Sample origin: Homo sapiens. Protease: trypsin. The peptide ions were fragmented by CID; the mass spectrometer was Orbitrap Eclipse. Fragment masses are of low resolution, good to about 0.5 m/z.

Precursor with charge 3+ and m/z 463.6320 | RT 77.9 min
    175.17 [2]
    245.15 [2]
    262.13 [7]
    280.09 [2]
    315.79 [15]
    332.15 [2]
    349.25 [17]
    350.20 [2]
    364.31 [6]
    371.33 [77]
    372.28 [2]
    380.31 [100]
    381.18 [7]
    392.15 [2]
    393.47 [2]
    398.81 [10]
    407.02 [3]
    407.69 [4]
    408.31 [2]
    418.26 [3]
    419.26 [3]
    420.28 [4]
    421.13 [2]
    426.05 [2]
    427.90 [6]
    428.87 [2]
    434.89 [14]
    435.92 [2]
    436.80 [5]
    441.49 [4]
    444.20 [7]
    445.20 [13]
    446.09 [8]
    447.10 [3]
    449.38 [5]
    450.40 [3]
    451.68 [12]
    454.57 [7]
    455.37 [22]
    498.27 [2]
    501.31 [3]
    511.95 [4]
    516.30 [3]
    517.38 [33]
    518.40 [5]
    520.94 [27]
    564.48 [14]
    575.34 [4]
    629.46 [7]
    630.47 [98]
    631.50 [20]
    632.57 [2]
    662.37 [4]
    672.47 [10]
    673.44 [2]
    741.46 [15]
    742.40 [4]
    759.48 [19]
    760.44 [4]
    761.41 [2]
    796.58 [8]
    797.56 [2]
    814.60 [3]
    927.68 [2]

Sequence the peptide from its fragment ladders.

The precursor sits at m/z 463.6320 with charge 3+, so the neutral mass is 1387.874 Da.

Start at 19.018 (water plus a proton) and follow the y series from the C-terminus:
y1 175.17: +156.15 = R
y2 262.13: +86.96 = S
y3 349.25: +87.12 = S
y5 575.34: +226.09 = a gap that may be E + P, or L/I + L/I (this step gives no order)
y6 662.37: +87.03 = S
y7 759.48: +97.11 = P
From: last y ion; to: whole peptide (MH+); difference: 629.40 = an open gap

b fragments, read from the N-terminus, starting with one proton (1.007):
b1 418.26: +417.25 = L/I with the terminal +304.21
b2 517.38: +99.12 = V
b3 630.47: +113.09 = L/I
b5 814.60: +184.13 = a gap that may be A + L/I, or P + S (this step gives no order)
b6 927.68: +113.08 = L/I

From b 927.68, y 349.25 and the neutral mass: 112.96 = L/I

The match is (tmtpro)-LVLPSLISSR (calculated mass 1387.872 Da). Telling L from I takes more than these masses.

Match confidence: very strong, 99%
Matched peaks:
175.17 → y1
262.13 → y2
349.25 → y3
575.34 → y5
662.37 → y6
759.48 → y7
380.31 → y7++
436.80 → y8++
418.26 → b1
517.38 → b2
630.47 → b3
315.79 → b3++
814.60 → b5
927.68 → b6
520.94 → b7++
564.48 → b8++
445.20 → y4-NH3
741.46 → y7-H2O
371.33 → y7-H2O++
796.58 → b5-H2O
398.81 → b5-H2O++
455.37 → b6-H2O++
350.20 → y3 M+1
518.40 → b2 M+1
631.50 → b3 M+1
760.44 → y7 M+1
797.56 → b5-H2O M+1